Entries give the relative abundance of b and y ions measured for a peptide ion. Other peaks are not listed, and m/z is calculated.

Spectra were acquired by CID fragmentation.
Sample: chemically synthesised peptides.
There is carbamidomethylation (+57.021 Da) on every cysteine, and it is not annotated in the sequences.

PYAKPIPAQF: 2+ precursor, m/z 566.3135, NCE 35
1034.567 [2] (y9)
966.541 [11] (b9)
871.504 [17] (y8)
838.482 [14] (b8)
800.466 [4] (y7)
767.445 [5] (b7)
672.372 [6] (y6)
670.392 [36] (b6)
575.319 [1] (y5)
557.308 [100] (b5)
517.787 [3] (y9++)
483.774 [71] (b9++)
462.235 [29] (y4)
460.255 [11] (b4)
436.255 [3] (y8++)
384.226 [4] (b7++)
365.182 [5] (y3)
332.160 [6] (b3)
294.145 [6] (y2)
279.158 [1] (b5++)
261.123 [8] (b2)
166.086 [7] (y1)

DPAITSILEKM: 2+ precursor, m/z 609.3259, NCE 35
1102.618 [1] (y10)
1068.594 [16] (b10)
1005.565 [7] (y9)
940.499 [52] (b9)
934.528 [20] (y8)
821.444 [100] (y7)
811.456 [17] (b8)
720.396 [24] (y6)
698.372 [7] (b7)
633.364 [6] (y5)
585.288 [4] (b6)
551.812 [9] (y10++)
534.800 [21] (b10++)
520.280 [14] (y4)
503.286 [2] (y9++)
498.256 [16] (b5)
467.768 [1] (y8++)
411.225 [1] (y7++)
407.196 [8] (y3)
397.208 [27] (b4)
284.124 [38] (b3)
278.153 [14] (y2)
213.087 [6] (b2)

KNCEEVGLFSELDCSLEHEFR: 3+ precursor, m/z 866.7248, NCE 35
1881.836 [1] (b16)
1838.838 [2] (y15)
1781.816 [1] (y14)
1768.752 [1] (b15)
1681.720 [1] (b14)
1668.732 [4] (y13)
1521.689 [18] (b13)
1521.664 [18] (y12)
1434.632 [6] (y11)
1406.662 [5] (b12)
1305.589 [22] (y10)
1293.578 [14] (b11)
1212.528 [14] (b20++)
1192.505 [50] (y9)
1178.515 [50] (y19++)
1164.535 [8] (b10)
1138.994 [55] (b19++)
1098.499 [34] (y18++)
1077.503 [58] (b9)
1077.478 [58] (y8)
1074.472 [20] (b18++)
1033.978 [26] (y17++)
1005.943 [7] (b17++)
969.457 [48] (y16++)
941.422 [7] (b16++)
930.435 [33] (b8)
919.923 [31] (y15++)
917.448 [35] (y7)
891.412 [11] (y14++)
834.870 [100] (y13++)
830.416 [43] (y6)
817.351 [20] (b7)
761.348 [46] (b13++)
761.336 [46] (y12++)
760.329 [28] (b6)
717.331 [50] (y5)
703.835 [7] (b12++)
661.261 [11] (b5)
653.298 [26] (y10++)
647.293 [8] (b11++)
596.756 [9] (y9++)
588.289 [56] (y4)
539.255 [46] (b9++)
539.243 [46] (y8++)
532.218 [10] (b4)
465.721 [3] (b8++)
459.227 [9] (y7++)
451.230 [20] (y3)
415.711 [4] (y6++)
409.179 [3] (b7++)
403.176 [3] (b3)
359.169 [3] (y5++)
331.134 [1] (b5++)
322.187 [37] (y2)
294.648 [10] (y4++)
243.145 [1] (b2)

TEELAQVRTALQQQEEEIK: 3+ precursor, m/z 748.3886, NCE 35
1854.919 [1] (b16)
1725.877 [1] (b15)
1468.775 [1] (b13)
1340.717 [3] (b12)
1316.669 [1] (y11)
1215.622 [1] (y10)
1212.658 [5] (b11)
1144.584 [5] (y9)
1099.574 [5] (b10)
1049.027 [21] (b18++)
1031.500 [11] (y8)
1028.537 [2] (b9)
1007.034 [100] (y17++)
992.485 [7] (b17++)
942.513 [34] (y16++)
927.963 [3] (b16++)
927.489 [3] (b8)
903.442 [11] (y7)
885.971 [56] (y15++)
863.442 [4] (b15++)
850.452 [36] (y14++)
798.921 [6] (b14++)
786.423 [24] (y13++)
775.383 [10] (y6)
771.388 [6] (b7)
736.889 [31] (y12++)
734.891 [11] (b13++)
672.320 [8] (b6)
670.862 [11] (b12++)
658.838 [7] (y11++)
647.325 [12] (y5)
608.314 [3] (y10++)
606.833 [8] (b11++)
572.796 [4] (y9++)
550.291 [8] (b10++)
544.261 [7] (b5)
518.282 [4] (y4)
516.254 [6] (y8++)
473.224 [6] (b4)
464.248 [2] (b8++)
452.225 [3] (y7++)
389.239 [5] (y3)
388.195 [1] (y6++)
360.140 [9] (b3)
324.166 [1] (y5++)
260.197 [2] (y2)
231.098 [6] (b2)